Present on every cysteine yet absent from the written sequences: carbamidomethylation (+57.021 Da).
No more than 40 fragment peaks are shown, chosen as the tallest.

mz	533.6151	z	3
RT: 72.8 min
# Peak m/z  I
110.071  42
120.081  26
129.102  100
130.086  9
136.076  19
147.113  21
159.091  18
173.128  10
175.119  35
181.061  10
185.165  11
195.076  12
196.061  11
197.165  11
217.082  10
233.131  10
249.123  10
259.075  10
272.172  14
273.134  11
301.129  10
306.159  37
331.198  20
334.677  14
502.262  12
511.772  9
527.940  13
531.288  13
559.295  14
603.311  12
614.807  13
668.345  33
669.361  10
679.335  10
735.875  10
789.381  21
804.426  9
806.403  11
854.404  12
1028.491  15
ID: KLESICTVHENIR
Posterior probability: 0.99
Competing matches: none
Elemental formula: C67H115N21O22S; Explained intensity: 28%; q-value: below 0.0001; Precursor neutral mass: 1597.823 Da
Fragment matches:
* 110.071 = immonium H
* 175.119 = y1
* 334.677 = y5++
* 527.940 = prec-NH3+++
* 531.288 = y4
* 614.807 = y10++
* 668.345 = y5
* 679.335 = y11++
* 735.875 = y12++
* 1028.491 = y8

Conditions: Derived from Trichoplax sp. H2. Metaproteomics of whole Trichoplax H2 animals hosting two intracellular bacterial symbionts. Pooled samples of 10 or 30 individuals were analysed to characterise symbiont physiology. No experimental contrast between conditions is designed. The sample: material: whole animals. Enzyme: trypsin. The instrument in this experiment was Q Exactive; ions were fragmented by HCD.